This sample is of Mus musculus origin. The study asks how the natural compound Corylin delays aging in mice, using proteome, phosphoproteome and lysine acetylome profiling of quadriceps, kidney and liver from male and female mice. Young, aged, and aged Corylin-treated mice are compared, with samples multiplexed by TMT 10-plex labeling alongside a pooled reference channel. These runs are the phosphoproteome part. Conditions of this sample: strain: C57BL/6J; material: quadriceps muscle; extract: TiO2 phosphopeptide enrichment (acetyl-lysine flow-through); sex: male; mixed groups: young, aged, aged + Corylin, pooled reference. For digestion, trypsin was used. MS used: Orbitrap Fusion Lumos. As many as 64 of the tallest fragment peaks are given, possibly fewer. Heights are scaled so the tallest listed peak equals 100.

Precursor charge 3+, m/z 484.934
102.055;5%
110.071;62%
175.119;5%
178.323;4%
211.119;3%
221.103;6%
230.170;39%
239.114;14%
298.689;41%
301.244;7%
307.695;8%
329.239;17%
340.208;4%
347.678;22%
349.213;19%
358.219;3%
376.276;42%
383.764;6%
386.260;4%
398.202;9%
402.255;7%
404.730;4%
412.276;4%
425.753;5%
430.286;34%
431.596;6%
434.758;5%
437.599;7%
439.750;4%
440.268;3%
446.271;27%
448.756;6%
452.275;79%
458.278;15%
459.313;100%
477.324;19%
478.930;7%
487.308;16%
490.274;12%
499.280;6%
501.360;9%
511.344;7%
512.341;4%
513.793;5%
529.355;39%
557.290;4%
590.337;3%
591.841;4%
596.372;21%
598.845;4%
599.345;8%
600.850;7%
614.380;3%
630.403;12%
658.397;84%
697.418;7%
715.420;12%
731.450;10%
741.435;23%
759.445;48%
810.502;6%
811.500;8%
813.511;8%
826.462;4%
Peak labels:
376.276  y1 +K[TMT6plex]
557.290  y2 +T[Phospho]
347.678  y3^2 +H
398.202  y4^2 +T
329.239  b1 +[TMT6plex]-V
430.286  b2 +T
529.355  b3 +V
658.397  b4 +E
759.445  b5 +T
448.756  b6^2 +H
459.313  y2-H3PO4
596.372  y3-H3PO4
298.689  y3-H3PO4^2
697.418  y4-H3PO4
349.213  y4-H3PO4^2
826.462  y5-H3PO4
513.793  y7-H3PO4^2
412.276  b2-H2O
511.344  b3-H2O
741.435  b5-H2O
439.750  b6-H2O^2
490.274  b7-H3PO4^2
301.244  a1
501.360  a3
630.403  a4
731.450  a5
452.275  p-H3PO4^3
478.930  p-H2O^3
211.119  int(TH-CO)
221.103  int(TH-H2O)
239.114  int(TH)
102.055  Imm-E
110.071  Imm-H
230.170  intact tag
Possible identities:
1. [TMT6plex]-VTVETHT[Phospho]K[TMT6plex] (99%)
Mods: a TMT 6/10/11-plex tag on the N-terminus, phosphorylation on T7 and a TMT 6/10/11-plex tag on K8; Theoretical neutral mass: 1451.7791 Da; Explained intensity: 78%; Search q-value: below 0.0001; Species: Mus musculus; Neutral mass: 1451.780 Da; Order not shown by the fragments: none